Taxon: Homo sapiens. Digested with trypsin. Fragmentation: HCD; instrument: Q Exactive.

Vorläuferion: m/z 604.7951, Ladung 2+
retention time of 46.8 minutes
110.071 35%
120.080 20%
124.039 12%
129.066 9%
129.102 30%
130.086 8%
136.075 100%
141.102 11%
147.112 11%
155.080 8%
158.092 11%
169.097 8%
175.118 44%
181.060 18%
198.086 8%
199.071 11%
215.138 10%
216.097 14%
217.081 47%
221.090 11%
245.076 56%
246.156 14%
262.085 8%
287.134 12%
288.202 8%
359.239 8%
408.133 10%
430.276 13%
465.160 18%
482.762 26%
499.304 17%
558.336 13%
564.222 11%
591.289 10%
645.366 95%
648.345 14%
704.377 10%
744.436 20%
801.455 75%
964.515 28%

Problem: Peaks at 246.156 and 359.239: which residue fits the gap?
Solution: The step is 113.083; leucine or isoleucine (L/I) has residue mass 113.084 and matches it.

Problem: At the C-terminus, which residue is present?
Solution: The residue is arginine (R).

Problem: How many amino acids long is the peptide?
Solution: Its length is 11 residues.

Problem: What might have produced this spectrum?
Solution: DEYGVSQALAR
Certainty: 0.99

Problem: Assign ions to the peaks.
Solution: 136.075 Imm-Y, 158.092 y1-NH3, 175.118 y1, 198.086 SQ-H2O internal, 216.097 SQ internal, 217.081 a2, 221.090 YG internal, 245.076 b2, 246.156 y2, 287.134 SQA internal, 359.239 y3, 430.276 y4, 465.160 b4, 482.762 y9^2, 558.336 y5, 645.366 y6, 744.436 y7, 801.455 y8, 964.515 y9

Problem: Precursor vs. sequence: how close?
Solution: The calculated m/z equals 604.7989; accordingly, the error equals -6.3 ppm.

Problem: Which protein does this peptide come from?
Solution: SWI/SNF-related matrix-associated actin-dependent regulator of chromatin subfamily A member 4 (SMARCA4, P51532), residues 716 to 726.

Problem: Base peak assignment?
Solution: Ion Imm-Y is the peak at m/z 136.075: the immonium ion of tyrosine.

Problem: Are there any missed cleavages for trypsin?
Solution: No site was missed.